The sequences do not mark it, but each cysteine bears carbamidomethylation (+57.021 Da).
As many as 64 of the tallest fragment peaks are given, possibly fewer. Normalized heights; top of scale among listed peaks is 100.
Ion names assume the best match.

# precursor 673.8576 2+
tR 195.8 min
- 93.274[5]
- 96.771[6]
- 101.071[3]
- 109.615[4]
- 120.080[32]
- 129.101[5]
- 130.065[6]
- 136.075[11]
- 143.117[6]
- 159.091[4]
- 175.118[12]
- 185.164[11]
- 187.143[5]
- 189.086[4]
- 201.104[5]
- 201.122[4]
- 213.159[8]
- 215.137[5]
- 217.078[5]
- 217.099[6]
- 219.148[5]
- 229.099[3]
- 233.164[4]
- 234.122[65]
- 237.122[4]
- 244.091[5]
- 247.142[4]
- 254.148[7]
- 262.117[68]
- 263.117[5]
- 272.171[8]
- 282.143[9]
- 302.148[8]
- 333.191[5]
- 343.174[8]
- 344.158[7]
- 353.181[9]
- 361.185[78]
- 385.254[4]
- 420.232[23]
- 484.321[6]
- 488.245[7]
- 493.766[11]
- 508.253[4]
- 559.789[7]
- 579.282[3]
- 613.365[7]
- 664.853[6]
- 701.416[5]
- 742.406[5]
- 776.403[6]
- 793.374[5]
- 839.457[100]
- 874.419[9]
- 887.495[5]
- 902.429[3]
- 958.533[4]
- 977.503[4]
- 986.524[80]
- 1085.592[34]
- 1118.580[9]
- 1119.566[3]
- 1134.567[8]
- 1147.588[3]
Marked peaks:
* 175.118 = y1+
* 272.171 = y2+
* 385.254 = y3+
* 484.321 = y4+
* 613.365 = y5+
* 742.406 = y6+
* 839.457 = y7+
* 420.232 = y7++
* 986.524 = y8+
* 493.766 = y8++
* 1085.592 = y9+
* 262.117 = b2+
* 361.185 = b3+
* 508.253 = b4+
* 343.174 = b3-H2O+
* 344.158 = b3-NH3+
* 234.122 = a2+
* 333.191 = a3+
* 664.853 = p-H2O++
* 185.164 = VL-CO internal
* 213.159 = VL internal
* 219.148 = FV-CO internal
* 247.142 = FV internal
* 120.080 = immonium F
Interpretation: NFVFPEEVLPR, 99%
PTMs: none; Formula: C64H95N15O17; Calculated monoisotopic mass: 1345.7030 Da; Share of listed intensity explained: 73%; Bonds covered: 9 of 10; Observed mass: 1345.701 Da; Residues whose order the peaks leave open: N1-F2

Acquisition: Sample details: organism: Synechococcus; treatment: cyanophage infection. Enzyme used for proteolysis: trypsin. The spectra come from Q Exactive, and fragmentation was by HCD.